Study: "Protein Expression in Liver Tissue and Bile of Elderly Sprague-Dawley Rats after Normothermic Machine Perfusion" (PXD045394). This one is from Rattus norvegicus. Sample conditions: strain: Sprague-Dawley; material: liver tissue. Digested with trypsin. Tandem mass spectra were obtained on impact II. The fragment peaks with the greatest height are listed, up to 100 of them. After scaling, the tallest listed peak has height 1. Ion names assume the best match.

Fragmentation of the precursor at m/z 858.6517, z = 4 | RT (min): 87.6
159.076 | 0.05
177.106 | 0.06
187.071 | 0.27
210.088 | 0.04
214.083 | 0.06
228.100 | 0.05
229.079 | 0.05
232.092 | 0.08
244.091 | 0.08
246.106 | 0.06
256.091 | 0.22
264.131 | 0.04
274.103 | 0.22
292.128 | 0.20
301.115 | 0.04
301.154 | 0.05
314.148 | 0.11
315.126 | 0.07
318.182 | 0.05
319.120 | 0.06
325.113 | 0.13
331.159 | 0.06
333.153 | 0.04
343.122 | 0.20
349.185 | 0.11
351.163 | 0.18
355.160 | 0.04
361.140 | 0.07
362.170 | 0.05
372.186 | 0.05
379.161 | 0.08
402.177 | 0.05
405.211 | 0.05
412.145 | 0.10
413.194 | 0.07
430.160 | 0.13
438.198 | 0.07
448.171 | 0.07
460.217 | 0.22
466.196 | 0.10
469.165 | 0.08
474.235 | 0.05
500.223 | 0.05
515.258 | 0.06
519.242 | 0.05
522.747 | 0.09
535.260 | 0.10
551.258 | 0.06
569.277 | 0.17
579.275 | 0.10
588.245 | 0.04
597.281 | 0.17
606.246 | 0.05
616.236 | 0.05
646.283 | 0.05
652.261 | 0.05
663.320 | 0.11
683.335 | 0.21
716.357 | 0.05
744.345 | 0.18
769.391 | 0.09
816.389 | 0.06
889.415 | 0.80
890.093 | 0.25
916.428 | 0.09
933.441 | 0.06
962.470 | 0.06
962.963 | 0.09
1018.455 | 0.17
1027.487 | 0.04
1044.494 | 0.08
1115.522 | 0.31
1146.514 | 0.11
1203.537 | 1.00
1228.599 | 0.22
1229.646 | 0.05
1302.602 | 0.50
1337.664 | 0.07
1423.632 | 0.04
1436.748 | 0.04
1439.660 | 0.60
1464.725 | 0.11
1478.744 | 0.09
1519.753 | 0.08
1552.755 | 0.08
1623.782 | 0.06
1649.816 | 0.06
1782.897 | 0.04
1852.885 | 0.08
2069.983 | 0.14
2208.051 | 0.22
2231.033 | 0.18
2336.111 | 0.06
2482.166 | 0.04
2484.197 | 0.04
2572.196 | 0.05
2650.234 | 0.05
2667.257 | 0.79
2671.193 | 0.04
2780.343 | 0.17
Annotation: a2 at 159.076; b2 at 187.071; internal SSG-H2O at 214.083; internal SSG at 232.092; a3 at 246.106; b3-H2O at 256.091; b3 at 274.103; internal SGF at 292.128; internal GFL at 318.182; b4-H2O at 343.122; y3 at 349.185; internal QEP at 355.160; b4 at 361.140; internal ATQA at 372.186; internal SSGF at 379.161; internal QWS at 402.177; internal SGFL at 405.211; internal FQH at 413.194; b5-H2O at 430.160; b5 at 448.171; internal PSFQ at 460.217; internal SFQH at 500.223; y4 at 535.260; internal PSFQH at 597.281; b7 at 652.261; y5 at 663.320; internal PSFQHF at 744.345; y7 at 889.415; y17++ at 962.470; y17++ isotope at 962.963; y8 at 1018.455; y18-NH3++ at 1027.487; y9 at 1146.514; y10 at 1203.537; y11 at 1302.602; y12 at 1439.660; y13 at 1552.755; y14 at 1623.782; y16 at 1852.885; y19 at 2208.051; y20 at 2336.111; y23-NH3 at 2650.234; y23 at 2667.257; y24 at 2780.343
Ranked matches:
* DASSSGFLPSFQHFATQAIHVGQEPEQWSSR	99%
PTMs: none; Elemental formula: C152H219N43O49; Calculated mass: 3430.5967 Da; Precursor error: -5.5 ppm; Cleavages seen: 21 of 30; Taxon: Rattus norvegicus; Order not fixed by the main ion series: D1-A2, G6-F7, P9-F11, H13-F14, T16-Q17, P25-E26, S29-R31